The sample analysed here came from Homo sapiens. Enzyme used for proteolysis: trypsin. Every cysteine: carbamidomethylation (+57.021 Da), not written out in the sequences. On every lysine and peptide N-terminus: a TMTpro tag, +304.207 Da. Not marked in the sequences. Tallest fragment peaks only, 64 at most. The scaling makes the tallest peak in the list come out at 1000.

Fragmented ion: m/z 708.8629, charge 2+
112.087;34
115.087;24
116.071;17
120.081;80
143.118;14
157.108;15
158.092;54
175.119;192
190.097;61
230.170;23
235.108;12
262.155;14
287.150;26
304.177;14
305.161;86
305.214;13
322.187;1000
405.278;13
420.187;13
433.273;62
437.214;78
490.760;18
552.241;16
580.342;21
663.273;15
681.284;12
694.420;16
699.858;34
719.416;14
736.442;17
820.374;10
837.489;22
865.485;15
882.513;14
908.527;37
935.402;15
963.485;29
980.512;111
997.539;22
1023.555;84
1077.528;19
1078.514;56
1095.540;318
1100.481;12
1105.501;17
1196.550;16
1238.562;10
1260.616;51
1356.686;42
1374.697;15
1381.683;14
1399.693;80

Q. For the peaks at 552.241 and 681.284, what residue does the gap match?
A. Observed 129.043, residue mass 129.043, matched to glutamate (E).

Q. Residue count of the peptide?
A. The peptide has 8 residues.

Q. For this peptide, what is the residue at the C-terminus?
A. R (arginine).

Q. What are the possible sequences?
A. {"QFREDDFR": "secure"}

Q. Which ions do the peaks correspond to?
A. 175.119 (y1) | 322.187 (y2) | 437.214 (y3) | 552.241 (y4) | 681.284 (y5) | 433.273 (b1) | 580.342 (b2) | 736.442 (b3) | 865.485 (b4) | 980.512 (b5) | 490.760 (b5²⁺) | 1095.540 (b6) | 157.108 (y1-H2O) | 158.092 (y1-NH3) | 304.177 (y2-H2O) | 305.161 (y2-NH3) | 420.187 (y3-NH3) | 663.273 (y5-H2O) | 719.416 (b3-NH3) | 963.485 (b5-NH3) | 1077.528 (b6-H2O) | 1078.514 (b6-NH3) | 405.278 (a1) | 837.489 (a4) | 699.858 (prec-H2O²⁺) | 112.087 (R-NH3 immonium) | 120.081 (F immonium) | 305.214 (whole tag)

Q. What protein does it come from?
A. Serine hydroxymethyltransferase, mitochondrial (SHMT2, P34897), residues 435 to 442.